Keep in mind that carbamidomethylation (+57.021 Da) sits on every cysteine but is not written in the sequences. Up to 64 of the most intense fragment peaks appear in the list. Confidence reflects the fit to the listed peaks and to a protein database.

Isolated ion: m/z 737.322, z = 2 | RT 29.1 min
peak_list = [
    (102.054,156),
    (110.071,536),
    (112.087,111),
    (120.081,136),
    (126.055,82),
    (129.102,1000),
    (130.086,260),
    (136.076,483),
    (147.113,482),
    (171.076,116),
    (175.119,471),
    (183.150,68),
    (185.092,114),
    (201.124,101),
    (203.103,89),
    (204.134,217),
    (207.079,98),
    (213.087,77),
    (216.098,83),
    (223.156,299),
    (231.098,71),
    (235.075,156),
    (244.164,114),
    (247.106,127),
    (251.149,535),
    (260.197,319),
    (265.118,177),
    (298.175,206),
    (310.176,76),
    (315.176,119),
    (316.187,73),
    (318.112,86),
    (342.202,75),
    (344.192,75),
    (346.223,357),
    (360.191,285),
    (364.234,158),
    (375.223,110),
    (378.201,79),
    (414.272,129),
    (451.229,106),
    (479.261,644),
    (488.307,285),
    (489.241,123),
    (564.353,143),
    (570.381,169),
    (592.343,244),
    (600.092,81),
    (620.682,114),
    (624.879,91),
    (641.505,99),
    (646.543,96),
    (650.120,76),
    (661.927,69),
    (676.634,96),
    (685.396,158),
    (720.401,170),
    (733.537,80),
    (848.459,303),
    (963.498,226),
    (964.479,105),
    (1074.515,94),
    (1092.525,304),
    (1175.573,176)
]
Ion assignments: 147.113 -> y1 +K | 204.134 -> y2 +G | 414.272 -> y4 +PL | 570.381 -> y5 +R | 685.396 -> y6 +D | 848.459 -> y7 +Y | 963.498 -> y8 +D | 1092.525 -> y9 +E | 235.075 -> b2 +M[Oxidation]S | 129.102 -> y1-H2O | 130.086 -> y1-NH3 | 1074.515 -> y9-H2O | 1175.573 -> y10-CH4SO | 171.076 -> b2-CH4SO | 318.112 -> b3-CH4SO | 207.079 -> a2 | 102.054 -> immonium E | 112.087 -> immonium R-NH3 | 136.076 -> immonium Y
Best match: M[Oxidation]SM[Oxidation]EDYDRPLGK
Assignment confidence: 99%
Mods: oxidation on M1 and oxidation on M3; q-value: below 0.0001; Source protein: Ndr family, putative (A0A3Q0KBB7); Species: Schistosoma mansoni; Measured neutral mass: 1472.629 Da

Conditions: Sample: Schistosoma mansoni. Recorded for this sample: material: male posterior third (back end); time: adult, 45 days after mouse infection; sex: male. Protein cleavage by trypsin.